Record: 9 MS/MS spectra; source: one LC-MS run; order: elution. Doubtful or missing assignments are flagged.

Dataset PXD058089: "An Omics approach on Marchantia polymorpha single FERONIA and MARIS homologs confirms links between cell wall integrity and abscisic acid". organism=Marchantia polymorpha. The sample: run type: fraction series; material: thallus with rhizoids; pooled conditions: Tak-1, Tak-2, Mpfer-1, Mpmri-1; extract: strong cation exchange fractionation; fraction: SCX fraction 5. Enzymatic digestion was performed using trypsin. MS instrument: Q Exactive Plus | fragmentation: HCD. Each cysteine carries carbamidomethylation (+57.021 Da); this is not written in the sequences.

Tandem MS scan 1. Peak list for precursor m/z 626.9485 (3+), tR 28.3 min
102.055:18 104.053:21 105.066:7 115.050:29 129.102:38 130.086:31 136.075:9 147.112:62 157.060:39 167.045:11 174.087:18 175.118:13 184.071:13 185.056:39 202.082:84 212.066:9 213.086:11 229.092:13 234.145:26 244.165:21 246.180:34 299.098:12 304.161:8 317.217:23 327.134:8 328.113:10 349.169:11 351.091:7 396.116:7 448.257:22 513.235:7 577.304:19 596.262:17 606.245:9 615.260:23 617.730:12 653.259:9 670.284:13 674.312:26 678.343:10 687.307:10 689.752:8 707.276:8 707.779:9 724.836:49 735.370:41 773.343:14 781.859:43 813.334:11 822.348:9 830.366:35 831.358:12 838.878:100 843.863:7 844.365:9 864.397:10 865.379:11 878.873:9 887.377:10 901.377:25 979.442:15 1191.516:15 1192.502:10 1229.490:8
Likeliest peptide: SNNNTRPDDEGTEMAVK selected as M+1
Confidence: 99%
Mods: none
Cleavages seen: 13 of 16
Annotation: E immonium at 102.06, M immonium at 104.05, y(1)-H2O at 129.10, y(1)-NH3 at 130.09, y(1) at 147.11, a(2) at 174.09, b(2)-H2O at 184.07, b(2)-NH3 at 185.06, b(2) at 202.08, int. PD at 213.09, int. NN at 229.09, y(2) at 246.18, b(3)-NH3 at 299.10, y(3) at 317.22, int. PDD at 328.11, y(4) at 448.26, y(5) at 577.30, y(11)^2+ at 596.26, b(6)-NH3 at 670.28, y(12)^2+ at 674.31, y(6) at 678.34, b(13)-NH3^2+ at 707.28, b(13)-NH3^2+ 13C at 707.78, y(13)^2+ at 724.84, y(7) at 735.37, y(14)-NH3^2+ at 773.34, y(14)^2+ at 781.86, y(15)-NH3^2+ at 830.37, y(15)^2+ at 838.88, y(9) at 979.44, y(11) at 1191.52

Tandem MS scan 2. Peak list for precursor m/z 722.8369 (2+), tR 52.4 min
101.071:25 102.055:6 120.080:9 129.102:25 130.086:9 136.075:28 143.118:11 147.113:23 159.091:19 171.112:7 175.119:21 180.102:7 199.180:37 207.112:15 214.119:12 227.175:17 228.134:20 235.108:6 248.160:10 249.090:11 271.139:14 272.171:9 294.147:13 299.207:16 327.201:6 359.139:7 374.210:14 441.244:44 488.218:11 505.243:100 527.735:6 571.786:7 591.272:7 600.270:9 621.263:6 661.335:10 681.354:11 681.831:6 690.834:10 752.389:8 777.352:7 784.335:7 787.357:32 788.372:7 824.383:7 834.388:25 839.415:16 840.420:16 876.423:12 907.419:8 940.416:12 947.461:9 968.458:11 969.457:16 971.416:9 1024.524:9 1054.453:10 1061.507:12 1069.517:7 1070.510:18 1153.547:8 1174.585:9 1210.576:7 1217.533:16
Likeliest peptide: VGGLMM(+31.99)YGVPNM(+15.99)K
Confidence: 55%
Could also be: VGGLM(+31.99)MYGVPNM(+15.99)K, 30%
Too few site-determining ions to place the modification firmly.
Annotation for the leading candidate: a(2) at 129.10, y(1)-NH3 at 130.09, Y immonium at 136.08, y(1) at 147.11, b(3) at 214.12, int. GGL at 228.13, y(2) at 294.15, a(4) at 299.21, b(4) at 327.20, int. PNM(+15.99) at 359.14, y(4)-CH4SO at 441.24, y(4)-NH3 at 488.22, y(4) at 505.24, b(6) at 621.26, y(6) at 661.34, parent-CH4SO^2+ at 690.83, b(7) at 784.34, y(7) at 824.38, b(9) at 940.42

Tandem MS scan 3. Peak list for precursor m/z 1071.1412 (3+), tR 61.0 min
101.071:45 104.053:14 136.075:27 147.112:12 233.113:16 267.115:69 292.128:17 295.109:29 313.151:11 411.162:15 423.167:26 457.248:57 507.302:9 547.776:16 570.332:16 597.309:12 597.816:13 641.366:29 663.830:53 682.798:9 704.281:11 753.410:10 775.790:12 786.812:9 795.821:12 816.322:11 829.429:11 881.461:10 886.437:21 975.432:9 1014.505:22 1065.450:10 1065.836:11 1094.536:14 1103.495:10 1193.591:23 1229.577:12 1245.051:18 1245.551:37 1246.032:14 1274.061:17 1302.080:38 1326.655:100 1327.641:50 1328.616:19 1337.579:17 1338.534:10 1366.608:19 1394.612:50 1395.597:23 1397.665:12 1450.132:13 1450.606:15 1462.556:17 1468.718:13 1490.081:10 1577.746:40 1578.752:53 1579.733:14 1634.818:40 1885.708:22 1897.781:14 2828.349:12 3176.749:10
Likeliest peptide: MYQGGAGGPPTGHADDDDAAPSGAGAGPKIEEVD selected as M+1
Confidence: 90%
Mods: none
Cleavages seen: 13 of 33
Species: Marchantia polymorpha
Annotation: Q immonium at 101.07, M immonium at 104.05, Y immonium at 136.08, y(2) at 233.11, a(2) at 267.12, int. YQ at 292.13, b(2) at 295.11, int. APSG at 313.15, b(3) at 423.17, y(14)^2+ at 663.83, b(8)-H2O at 704.28, y(7) at 829.43, y(8) at 886.44, y(10) at 1014.51, y(13) at 1229.58, y(26)^2+ at 1245.05, y(26)^2+ 13C at 1245.55, y(28)^2+ at 1302.08, y(14) at 1326.66, y(29)^2+ at 1337.58, y(31)^2+ at 1394.61, y(15) at 1397.67, y(32)-NH3^2+ at 1450.13, y(16) at 1468.72

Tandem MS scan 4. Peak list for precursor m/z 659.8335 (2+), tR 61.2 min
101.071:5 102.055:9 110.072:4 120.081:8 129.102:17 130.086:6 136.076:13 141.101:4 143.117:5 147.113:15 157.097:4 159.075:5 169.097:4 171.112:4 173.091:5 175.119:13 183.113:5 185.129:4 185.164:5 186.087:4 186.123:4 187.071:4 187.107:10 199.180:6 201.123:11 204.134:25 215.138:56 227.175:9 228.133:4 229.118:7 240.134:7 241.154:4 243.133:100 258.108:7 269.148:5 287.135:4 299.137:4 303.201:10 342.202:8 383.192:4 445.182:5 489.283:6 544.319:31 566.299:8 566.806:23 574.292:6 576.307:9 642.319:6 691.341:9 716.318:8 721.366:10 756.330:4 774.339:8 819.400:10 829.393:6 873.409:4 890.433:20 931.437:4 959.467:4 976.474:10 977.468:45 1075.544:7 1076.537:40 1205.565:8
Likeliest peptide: IEVSAQN(+0.98)SWVGK
Confidence: 98%
Mods: deamidation on N7
Precursor error: -3.1 ppm
Cleavages seen: 11 of 11
Annotation: Q immonium at 101.07, E immonium at 102.06, y(1)-H2O at 129.10, y(1)-NH3 at 130.09, y(1) at 147.11, int. VG at 157.10, int. SA at 159.08, y(2)-H2O at 186.12, y(2)-NH3 at 187.11, int. EV-CO at 201.12, y(2) at 204.13, a(2) at 215.14, int. EV at 229.12, b(2) at 243.13, int. SAQ at 287.14, y(3) at 303.20, b(3) at 342.20, y(4) at 489.28, y(5) at 576.31, y(6) at 691.34, y(7) at 819.40, y(8)-NH3 at 873.41, y(8) at 890.43, y(9)-H2O at 959.47, y(9) at 977.47, y(10) at 1076.54, y(11) at 1205.57

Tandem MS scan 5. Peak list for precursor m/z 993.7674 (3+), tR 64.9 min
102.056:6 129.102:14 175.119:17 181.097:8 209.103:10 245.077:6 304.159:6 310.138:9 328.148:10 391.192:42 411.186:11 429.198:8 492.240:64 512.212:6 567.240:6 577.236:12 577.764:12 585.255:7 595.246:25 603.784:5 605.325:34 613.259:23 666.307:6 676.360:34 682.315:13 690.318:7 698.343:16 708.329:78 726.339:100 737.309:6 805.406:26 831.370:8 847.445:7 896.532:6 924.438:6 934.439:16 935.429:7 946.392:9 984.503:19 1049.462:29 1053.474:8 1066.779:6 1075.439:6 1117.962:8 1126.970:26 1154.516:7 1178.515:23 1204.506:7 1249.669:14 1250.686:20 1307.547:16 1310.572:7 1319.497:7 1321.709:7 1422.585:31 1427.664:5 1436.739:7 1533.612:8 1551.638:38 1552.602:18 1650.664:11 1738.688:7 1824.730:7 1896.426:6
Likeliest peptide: AHSESTIPTETSSVEDEEDEEALTSER selected as M+1
Confidence: 99%
Mods: none
Cleavages seen: 20 of 26
Annotation: E immonium at 102.06, y(1) at 175.12, b(2) at 209.10, int. ED at 245.08, y(2) at 304.16, int. PTE-H2O at 310.14, int. PTE at 328.15, y(3) at 391.19, int. PTET at 429.20, y(4) at 492.24, b(5) at 512.21, b(11)^2+ at 577.76, b(6)-H2O at 595.25, y(5) at 605.33, b(6) at 613.26, y(6) at 676.36, a(7) at 698.34, b(7)-H2O at 708.33, b(7) at 726.34, y(7) at 805.41, b(9) at 924.44, y(8) at 934.44, y(9) at 1049.46, b(10) at 1053.47, y(20)-H2O^2+ at 1117.96, y(20)^2+ at 1126.97, b(11) at 1154.52, y(10) at 1178.52, y(11) at 1307.55, b(13)-H2O at 1310.57, y(12) at 1422.59, b(14) at 1427.66, y(13)-H2O at 1533.61, y(13) at 1551.64, y(16) at 1824.73

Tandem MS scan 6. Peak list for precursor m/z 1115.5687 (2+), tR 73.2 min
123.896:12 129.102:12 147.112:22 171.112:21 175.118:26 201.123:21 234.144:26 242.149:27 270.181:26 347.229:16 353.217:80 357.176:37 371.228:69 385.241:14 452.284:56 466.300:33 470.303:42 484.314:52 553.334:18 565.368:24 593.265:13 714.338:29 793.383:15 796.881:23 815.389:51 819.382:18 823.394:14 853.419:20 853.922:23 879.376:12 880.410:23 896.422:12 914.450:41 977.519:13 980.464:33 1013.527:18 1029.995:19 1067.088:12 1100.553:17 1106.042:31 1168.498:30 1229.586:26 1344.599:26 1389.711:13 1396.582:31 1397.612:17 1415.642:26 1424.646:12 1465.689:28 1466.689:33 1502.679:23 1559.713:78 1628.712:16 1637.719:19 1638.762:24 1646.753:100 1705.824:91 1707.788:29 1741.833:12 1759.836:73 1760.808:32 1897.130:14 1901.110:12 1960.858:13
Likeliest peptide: VAVTVLSGSADESVVTHDDISK selected as M+1
Confidence: 99%
Mods: none
Cleavages seen: 17 of 21
Species: Marchantia polymorpha
Annotation: y(1)-H2O at 129.10, y(1) at 147.11, b(2) at 171.11, int. VT at 201.12, y(2) at 234.14, b(3) at 270.18, y(3) at 347.23, b(4)-H2O at 353.22, b(4) at 371.23, b(5)-H2O at 452.28, b(5) at 470.30, b(6)-H2O at 565.37, y(6) at 714.34, y(7) at 815.39, y(17)^2+ at 880.41, y(8) at 914.45, y(19)^2+ at 980.46, y(9) at 1013.53, y(20)^2+ at 1030.00, y(10) at 1100.55, parent-H2O^2+ at 1106.04, y(11) at 1229.59, y(13) at 1415.64, y(14) at 1502.68, y(15) at 1559.71, y(16)-H2O at 1628.71, y(16) at 1646.75, y(17)-H2O at 1741.83, y(17) at 1759.84

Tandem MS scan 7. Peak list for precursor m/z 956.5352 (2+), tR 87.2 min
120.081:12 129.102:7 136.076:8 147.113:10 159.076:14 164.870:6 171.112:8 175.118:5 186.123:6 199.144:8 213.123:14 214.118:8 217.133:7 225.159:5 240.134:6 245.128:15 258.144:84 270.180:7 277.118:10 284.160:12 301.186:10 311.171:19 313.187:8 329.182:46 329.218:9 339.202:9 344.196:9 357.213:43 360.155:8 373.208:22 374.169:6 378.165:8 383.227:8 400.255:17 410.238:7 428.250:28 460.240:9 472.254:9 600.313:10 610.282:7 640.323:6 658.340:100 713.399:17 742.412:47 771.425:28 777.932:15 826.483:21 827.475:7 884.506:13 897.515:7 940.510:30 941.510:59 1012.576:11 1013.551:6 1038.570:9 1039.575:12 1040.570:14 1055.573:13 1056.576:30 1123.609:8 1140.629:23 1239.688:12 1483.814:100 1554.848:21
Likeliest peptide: SAVVAPFVQQIIPTSPEK selected as M+1
Confidence: 99%
Mods: none
Cleavages seen: 12 of 17
Annotation: F immonium at 120.08, y(1)-H2O at 129.10, y(1) at 147.11, b(2) at 159.08, int. AV at 171.11, int. VV at 199.14, int. PF-CO at 217.13, b(3)-H2O at 240.13, int. PF at 245.13, b(3) at 258.14, int. AVV at 270.18, a(4) at 329.22, b(4)-H2O at 339.20, int. PFV at 344.20, b(4) at 357.21, y(3) at 373.21, a(5) at 400.26, b(5)-H2O at 410.24, b(5) at 428.25, y(4) at 460.24, int. PFVQ at 472.25, int. PFVQQ at 600.31, y(6)-H2O at 640.32, y(6) at 658.34, int. PFVQQI at 713.40, y(13)^2+ at 742.41, y(14)^2+ at 777.93, y(8) at 884.51, y(9) at 1012.58, b(11)-NH3 at 1123.61, b(11) at 1140.63, y(11) at 1239.69, y(13) at 1483.81, y(14) at 1554.85

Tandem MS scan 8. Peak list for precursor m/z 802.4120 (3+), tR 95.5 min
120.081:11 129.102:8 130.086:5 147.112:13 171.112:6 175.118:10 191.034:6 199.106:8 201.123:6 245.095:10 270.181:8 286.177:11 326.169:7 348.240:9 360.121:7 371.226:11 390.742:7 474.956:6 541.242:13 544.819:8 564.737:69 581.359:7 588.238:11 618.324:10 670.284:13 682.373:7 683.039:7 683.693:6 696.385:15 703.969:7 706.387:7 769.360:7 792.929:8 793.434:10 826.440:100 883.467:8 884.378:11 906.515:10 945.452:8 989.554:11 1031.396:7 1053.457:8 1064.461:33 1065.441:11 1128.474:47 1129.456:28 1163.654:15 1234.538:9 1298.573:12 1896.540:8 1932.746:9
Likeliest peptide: VGITPDLPLTVGLPM(+15.99)DVESFCK selected as M+1
Confidence: 98%
Mods: oxidation on M15
Cleavages seen: 13 of 21
Annotation: F immonium at 120.08, a(2) at 129.10, y(1)-NH3 at 130.09, y(1) at 147.11, int. GI at 171.11, int. TP at 199.11, int. TV at 201.12, int. PM(+15.99) at 245.10, b(3) at 270.18, int. PDL at 326.17, int. PM(+15.99)D at 360.12, b(4) at 371.23, y(4) at 541.24, y(9)^2+ at 564.74, int. PLTVGL at 581.36, y(5) at 670.28, b(7) at 696.39, y(6) at 769.36, b(8) at 793.43, y(7) at 884.38, b(9) at 906.52, b(10)-H2O at 989.55, y(9)-CH4SO at 1064.46, y(9) at 1128.47, b(12) at 1163.65, y(11) at 1298.57

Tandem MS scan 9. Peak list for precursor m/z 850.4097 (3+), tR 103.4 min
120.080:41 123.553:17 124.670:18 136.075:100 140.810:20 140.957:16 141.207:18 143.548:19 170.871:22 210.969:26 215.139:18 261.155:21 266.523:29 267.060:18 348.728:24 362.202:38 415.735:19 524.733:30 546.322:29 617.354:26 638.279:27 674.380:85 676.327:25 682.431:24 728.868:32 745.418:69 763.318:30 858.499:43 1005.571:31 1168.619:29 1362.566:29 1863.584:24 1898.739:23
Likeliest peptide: SPGTAYVEGDASSASYFLAGAAITGGK selected as M+1
Confidence: 90%
Mods: none
Cleavages seen: 9 of 26
Species: Marchantia polymorpha
Annotation: F immonium at 120.08, Y immonium at 136.08, int. IT at 215.14, y(3) at 261.16, y(4) at 362.20, y(6) at 546.32, y(7) at 617.35, y(8) at 674.38, b(7) at 676.33, y(9) at 745.42, y(10) at 858.50, y(11) at 1005.57, b(15)-H2O at 1362.57